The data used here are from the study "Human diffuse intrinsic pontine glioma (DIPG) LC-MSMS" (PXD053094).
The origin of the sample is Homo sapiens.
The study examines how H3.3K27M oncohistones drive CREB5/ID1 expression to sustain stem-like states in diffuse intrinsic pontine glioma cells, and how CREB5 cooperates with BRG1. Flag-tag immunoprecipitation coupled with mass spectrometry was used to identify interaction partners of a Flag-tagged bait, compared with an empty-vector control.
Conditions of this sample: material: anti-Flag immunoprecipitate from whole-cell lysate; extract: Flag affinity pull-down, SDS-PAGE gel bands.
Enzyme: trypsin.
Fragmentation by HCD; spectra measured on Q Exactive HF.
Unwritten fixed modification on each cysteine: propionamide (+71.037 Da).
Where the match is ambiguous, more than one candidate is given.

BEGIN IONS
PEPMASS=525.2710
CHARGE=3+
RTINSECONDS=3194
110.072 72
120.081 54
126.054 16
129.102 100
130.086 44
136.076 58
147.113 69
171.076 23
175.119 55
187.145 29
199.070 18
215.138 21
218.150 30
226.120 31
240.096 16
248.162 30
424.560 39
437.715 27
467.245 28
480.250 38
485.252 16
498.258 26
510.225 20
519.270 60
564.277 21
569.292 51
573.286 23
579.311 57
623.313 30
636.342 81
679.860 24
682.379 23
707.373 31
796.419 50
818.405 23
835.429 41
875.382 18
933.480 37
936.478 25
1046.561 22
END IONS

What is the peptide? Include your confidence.
QSSPQLHNLASYTK, 0.99

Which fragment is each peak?
ion	m/z
imm H	110.072
y1-H2O+	129.102
y1-NH3+	130.086
imm Y	136.076
y1+	147.113
b2-NH3+	199.070
int PQ	226.120
y2+	248.162
y11+++	424.560
b8-H2O++	437.715
y8++	467.245
y4-H2O+	480.250
y4+	498.258
b5-H2O+	510.225
p-H2O+++	519.270
y5+	569.292
b11-H2O++	573.286
y10-NH3++	579.311
b6-H2O+	623.313
y11++	636.342
y12++	679.860
y6+	682.379
y7+	796.419
y8+	933.480
y9+	1046.561